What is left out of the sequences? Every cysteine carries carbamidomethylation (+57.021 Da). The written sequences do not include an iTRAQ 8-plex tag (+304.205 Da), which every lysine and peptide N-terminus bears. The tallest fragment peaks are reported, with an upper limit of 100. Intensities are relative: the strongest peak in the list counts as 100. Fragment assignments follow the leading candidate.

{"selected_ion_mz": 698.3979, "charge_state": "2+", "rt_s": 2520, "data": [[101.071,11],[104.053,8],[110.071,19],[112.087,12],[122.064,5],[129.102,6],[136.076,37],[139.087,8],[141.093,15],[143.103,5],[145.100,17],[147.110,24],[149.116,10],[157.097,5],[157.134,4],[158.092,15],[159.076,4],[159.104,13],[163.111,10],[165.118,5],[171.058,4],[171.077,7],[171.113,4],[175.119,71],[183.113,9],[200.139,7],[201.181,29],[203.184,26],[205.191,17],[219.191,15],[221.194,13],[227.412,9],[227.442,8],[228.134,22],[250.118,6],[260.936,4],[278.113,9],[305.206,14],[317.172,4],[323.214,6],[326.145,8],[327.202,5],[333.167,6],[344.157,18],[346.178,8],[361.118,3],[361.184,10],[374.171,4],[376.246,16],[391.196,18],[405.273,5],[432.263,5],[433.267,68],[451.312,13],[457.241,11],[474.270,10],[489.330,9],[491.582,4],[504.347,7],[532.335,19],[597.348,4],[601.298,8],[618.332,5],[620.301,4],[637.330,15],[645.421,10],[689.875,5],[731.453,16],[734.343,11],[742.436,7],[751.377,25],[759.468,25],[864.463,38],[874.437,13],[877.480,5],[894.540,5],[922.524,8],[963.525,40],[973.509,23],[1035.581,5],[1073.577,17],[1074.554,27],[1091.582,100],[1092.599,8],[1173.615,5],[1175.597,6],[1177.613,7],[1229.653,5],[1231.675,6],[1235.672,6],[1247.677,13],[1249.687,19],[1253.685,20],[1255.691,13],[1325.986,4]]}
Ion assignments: 101.071 [immonium Q] | 112.087 [immonium R-NH3] | 136.076 [immonium Y] | 158.092 [y1-NH3] | 175.119 [y1] | 327.202 [VLN internal] | 344.157 [y3-NH3] | 361.184 [y3] | 391.196 [LNY internal] | 405.273 [a1] | 433.267 [b1] | 457.241 [y4-NH3] | 474.270 [y4] | 504.347 [a2] | 532.335 [b2] | 620.301 [y5-NH3] | 637.330 [y5] | 645.421 [b3] | 689.875 [precursor-NH3 2+] | 734.343 [y6-NH3] | 742.436 [b4-NH3] | 751.377 [y6] | 759.468 [b4] | 864.463 [y7] | 894.540 [a5] | 922.524 [b5] | 963.525 [y8]
First choice: QVLNYLGER
Confidence: 0.99
Modifications: only the fixed ones
Theoretical neutral mass: 1394.7825 Da
Share of listed intensity explained: 40%
Protein's organism: Capra hircus
Order not shown by the fragments: G7-E8

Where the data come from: Sample from Capra hircus. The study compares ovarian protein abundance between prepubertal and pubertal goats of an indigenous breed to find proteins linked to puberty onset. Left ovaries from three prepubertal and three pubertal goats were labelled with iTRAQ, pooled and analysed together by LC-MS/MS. Experimental condition: strain: Anhui white goat; material: ovary; itraq mix: prepubertal and pubertal ovaries. Digested with trypsin. Spectrometer: Q Exactive HF.